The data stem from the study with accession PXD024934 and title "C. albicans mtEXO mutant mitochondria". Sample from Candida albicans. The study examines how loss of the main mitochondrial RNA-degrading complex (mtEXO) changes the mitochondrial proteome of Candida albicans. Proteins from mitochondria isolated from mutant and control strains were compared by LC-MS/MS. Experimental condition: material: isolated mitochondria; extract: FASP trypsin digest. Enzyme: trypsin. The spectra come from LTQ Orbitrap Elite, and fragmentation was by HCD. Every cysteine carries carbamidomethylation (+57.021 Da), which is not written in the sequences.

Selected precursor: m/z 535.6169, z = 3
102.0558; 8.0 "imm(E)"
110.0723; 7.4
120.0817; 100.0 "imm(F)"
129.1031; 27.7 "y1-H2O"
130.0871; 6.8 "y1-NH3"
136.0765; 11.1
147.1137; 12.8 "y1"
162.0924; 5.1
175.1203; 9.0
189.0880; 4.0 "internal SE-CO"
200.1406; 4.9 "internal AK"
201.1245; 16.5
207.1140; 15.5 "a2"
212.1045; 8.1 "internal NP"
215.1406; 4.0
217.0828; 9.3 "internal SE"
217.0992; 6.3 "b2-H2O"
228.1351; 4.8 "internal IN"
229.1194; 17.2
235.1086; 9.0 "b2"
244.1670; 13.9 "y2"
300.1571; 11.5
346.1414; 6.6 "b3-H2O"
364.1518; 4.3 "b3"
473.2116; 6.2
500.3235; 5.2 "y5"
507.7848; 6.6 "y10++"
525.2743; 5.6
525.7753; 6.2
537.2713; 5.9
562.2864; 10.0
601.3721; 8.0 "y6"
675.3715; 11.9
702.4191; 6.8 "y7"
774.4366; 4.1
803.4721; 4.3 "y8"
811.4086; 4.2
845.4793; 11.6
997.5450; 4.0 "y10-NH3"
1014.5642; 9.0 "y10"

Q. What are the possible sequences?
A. FSEINPNTTTGAKPK 0.99

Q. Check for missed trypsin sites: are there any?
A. Count: 0.

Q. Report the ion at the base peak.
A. What appears at m/z 120.0817 is imm(F), namely the immonium ion of phenylalanine.

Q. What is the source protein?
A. Ssz1p (SSZ1, Q5A678), residues 76 to 90.

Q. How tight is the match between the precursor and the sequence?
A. m/z (calc) = 535.6141; error = +5.2 ppm.